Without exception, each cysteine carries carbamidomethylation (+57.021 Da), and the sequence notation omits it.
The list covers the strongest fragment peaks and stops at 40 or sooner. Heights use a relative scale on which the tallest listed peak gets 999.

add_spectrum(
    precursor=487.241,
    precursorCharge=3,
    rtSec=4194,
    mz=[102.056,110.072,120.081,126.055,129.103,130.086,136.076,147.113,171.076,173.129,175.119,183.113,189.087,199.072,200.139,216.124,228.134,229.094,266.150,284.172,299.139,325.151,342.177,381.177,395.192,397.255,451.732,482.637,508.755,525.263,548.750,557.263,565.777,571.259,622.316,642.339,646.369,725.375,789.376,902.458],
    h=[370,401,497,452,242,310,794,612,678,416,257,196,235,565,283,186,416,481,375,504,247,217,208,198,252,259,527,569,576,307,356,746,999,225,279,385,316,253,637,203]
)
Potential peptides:
1) ESLNNLM[+15.9949]NMLHK (prob. 95%)
PTMs: oxidation on M7
Backbone bonds with an ion: 9 of 11
Protein: Unc-54 (WBGene00117763, A0A2A6B7G8)
Taxon: Pristionchus pacificus
Observed mass: 1458.701 Da
Order not shown by the fragments: E1-S2, N8-M9
Peak annotations:
- 147.113: y1
- 284.172: y2
- 397.255: y3
- 642.339: y5
- 789.376: y6
- 395.192: y6(2+)
- 902.458: y7
- 451.732: y7(2+)
- 508.755: y8(2+)
- 565.777: y9(2+)
- 622.316: y10(2+)
- 129.103: y1-18
- 130.086: y1-17
- 725.375: y6-64
- 557.263: y9-17(2+)
- 199.072: b2-18
- 102.056: a1
- 189.087: a2
- 200.139: internal-LN-28
- 228.134: internal-LN
- 229.094: internal-NN
- 342.177: internal-LNN
- 110.072: Imm-H

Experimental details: Organisms in this study: Caenorhabditis briggsae and Pristionchus pacificus. Peptides were generated by digestion with trypsin. Spectra from Q Exactive Plus, fragmentation method HCD.